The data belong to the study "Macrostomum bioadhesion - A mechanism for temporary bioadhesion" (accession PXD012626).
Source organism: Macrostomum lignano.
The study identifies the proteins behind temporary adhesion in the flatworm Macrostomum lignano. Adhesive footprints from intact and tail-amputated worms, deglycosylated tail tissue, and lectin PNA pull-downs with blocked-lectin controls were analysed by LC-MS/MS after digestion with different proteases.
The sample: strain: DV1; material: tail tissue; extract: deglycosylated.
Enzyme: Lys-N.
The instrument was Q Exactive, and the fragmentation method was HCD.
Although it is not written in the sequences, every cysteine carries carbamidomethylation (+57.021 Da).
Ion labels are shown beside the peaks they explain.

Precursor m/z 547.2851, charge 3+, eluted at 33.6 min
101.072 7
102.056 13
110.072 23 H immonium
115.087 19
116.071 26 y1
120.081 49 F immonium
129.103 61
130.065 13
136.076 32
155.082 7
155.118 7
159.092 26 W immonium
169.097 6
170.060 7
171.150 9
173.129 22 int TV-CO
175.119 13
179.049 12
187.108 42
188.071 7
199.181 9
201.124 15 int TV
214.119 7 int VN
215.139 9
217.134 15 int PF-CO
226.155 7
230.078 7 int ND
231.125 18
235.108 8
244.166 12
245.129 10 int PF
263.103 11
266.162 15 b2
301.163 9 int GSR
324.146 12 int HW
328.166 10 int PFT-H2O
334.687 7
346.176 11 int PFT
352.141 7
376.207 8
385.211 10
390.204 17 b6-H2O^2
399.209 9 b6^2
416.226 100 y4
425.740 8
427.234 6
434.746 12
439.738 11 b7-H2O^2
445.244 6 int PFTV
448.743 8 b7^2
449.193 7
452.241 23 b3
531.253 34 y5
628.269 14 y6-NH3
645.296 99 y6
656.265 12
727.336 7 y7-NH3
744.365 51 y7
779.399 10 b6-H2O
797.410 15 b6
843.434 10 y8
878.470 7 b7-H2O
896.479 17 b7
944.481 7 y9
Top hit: KHWPFTVVNDGSRP 99%
Modifications: none | Mass error: +4.1 ppm | Backbone bonds with an ion: 9 of 13 | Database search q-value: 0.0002 | Protein match: Heat shock cognate 71 kDa protein (A0A1I8I9V9) | Location: 88-101 | Taxon: Macrostomum lignano | Neutral mass: 1638.833 Da | Order not fixed by the main ion series: K1-H2, P4-F5, G11-R13